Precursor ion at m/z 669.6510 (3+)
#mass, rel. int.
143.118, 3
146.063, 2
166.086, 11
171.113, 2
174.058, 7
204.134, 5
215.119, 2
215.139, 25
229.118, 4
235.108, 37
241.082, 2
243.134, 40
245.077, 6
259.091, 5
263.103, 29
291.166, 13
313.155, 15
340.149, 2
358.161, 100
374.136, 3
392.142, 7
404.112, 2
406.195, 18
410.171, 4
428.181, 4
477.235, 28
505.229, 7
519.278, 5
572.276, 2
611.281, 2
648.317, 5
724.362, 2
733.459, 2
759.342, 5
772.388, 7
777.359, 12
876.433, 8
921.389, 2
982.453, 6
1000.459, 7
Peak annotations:
  204.134 y2
  291.166 y3
  406.195 y4
  519.278 y5
  648.317 y6
  777.359 y7
  876.433 y8
  171.113 b2
  1000.459 b11
  611.281 b8-H2O
  724.362 b9-H2O
  982.453 b11-H2O
  143.118 a2
  340.149 internal-VEE-H2O
  358.161 internal-VEE
Leading candidate: VAGTGEGGLEEMVEELN(deam)SGK
Estimated confidence: high, 90%
Could also be: none in contention
Mods: deamidation on N17 | Formula: C82H135N21O35S | Theoretical neutral mass: 2005.9150 Da | Species: Homo sapiens

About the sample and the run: Species of origin: Homo sapiens. Recorded for this sample: strain: HCA2-hTert; material: primary fibroblasts; genotype: ATG7 knockout; treatment: heavy SILAC labeling (13C6 Arg, 13C6 Lys); time: 2 days of labeling; medium: SILAC MEM with 15% dialyzed FBS; setting: confluent quiescent culture. Proteins were subjected to digestion with trypsin. Tandem mass spectra were obtained by HCD.